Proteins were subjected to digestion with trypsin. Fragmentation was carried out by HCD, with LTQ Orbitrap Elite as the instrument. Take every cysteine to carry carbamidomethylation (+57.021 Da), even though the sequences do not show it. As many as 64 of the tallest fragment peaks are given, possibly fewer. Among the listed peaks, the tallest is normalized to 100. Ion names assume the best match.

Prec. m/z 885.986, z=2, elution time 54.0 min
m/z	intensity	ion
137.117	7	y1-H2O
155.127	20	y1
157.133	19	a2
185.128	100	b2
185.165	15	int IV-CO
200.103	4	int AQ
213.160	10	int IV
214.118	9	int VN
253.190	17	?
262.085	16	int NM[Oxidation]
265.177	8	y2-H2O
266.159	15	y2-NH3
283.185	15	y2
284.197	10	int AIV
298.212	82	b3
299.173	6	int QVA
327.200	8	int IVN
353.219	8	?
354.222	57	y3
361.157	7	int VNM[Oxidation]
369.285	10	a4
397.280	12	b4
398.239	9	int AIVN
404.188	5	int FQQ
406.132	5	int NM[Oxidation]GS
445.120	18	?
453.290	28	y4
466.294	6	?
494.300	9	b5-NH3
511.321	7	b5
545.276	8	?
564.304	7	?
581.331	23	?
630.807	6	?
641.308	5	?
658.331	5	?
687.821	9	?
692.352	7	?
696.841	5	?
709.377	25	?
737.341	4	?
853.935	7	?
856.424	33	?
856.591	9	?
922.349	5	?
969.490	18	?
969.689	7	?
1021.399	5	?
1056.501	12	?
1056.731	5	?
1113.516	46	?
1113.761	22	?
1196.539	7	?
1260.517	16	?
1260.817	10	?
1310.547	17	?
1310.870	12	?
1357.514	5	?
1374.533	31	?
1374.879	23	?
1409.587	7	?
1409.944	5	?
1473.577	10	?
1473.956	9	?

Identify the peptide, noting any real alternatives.
IAIVNM[Oxidation]GSLFQQVAQK[Label:13C(6)15N(2)], 99%

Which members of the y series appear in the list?
y1, y2, y3 and y4.